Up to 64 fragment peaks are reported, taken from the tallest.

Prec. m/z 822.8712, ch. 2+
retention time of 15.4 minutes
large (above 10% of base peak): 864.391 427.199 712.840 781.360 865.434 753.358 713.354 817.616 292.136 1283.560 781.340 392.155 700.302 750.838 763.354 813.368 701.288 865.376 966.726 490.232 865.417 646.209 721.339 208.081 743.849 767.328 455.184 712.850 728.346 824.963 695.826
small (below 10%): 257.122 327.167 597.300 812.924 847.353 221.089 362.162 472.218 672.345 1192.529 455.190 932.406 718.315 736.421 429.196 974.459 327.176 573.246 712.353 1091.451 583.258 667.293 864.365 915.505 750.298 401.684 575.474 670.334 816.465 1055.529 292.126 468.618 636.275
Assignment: YGAYPTQPGQGYSQQ, probability 90%
Modifications: none | Chemical formula: C73H101N19O25 | Precursor error: +3.8 ppm | Explained intensity: 28% | Cleavages seen: 6 of 14 | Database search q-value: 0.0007 | Stretches of unproven order: Y1-G2, P5-Q7, G9-Y12, S13-Q15
Fragment annotation:
b2	221.089
y2-H2O	257.122
b3	292.126
int(PTQ)	327.167
y3	362.162
b4	455.190
y7-NH3	750.298
b7-H2O	763.354
y7	767.328
b7	781.360
y8-NH3	847.353
y8	864.391
b12	1283.560

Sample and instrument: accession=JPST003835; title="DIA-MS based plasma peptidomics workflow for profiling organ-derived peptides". Taxon: Mus musculus. Conditions of this sample: material: kidney; extract: endogenous peptide extract. No protease was used to prepare these peptides. Mass spectrometer: timsTOF HT.